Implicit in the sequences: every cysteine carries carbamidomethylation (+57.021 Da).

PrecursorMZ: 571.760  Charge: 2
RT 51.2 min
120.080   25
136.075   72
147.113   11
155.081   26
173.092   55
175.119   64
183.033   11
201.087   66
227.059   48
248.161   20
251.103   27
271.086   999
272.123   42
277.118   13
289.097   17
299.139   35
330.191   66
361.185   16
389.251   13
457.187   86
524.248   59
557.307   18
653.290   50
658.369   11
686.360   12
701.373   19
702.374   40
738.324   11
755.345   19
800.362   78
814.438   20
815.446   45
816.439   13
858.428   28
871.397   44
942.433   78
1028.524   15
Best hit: AEAAFEYADR
Est. probability: 0.99
Modifications: none
Bonds covered: 7 of 9
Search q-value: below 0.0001
Observed mass: 1141.505 Da
Order not shown by the fragments: A1-E2, A8-D9
Peak identities: 120.080 [F immonium] | 136.075 [Y immonium] | 173.092 [a2] | 175.119 [y1] | 201.087 [b2] | 272.123 [b3] | 361.185 [y3] | 524.248 [y4] | 653.290 [y5] | 800.362 [y6] | 871.397 [y7] | 942.433 [y8]

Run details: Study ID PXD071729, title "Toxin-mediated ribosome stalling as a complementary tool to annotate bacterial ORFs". Species of origin: Mycobacterium tuberculosis H37Rv. Digestion enzyme: trypsin. For these measurements the instrument was Orbitrap Eclipse.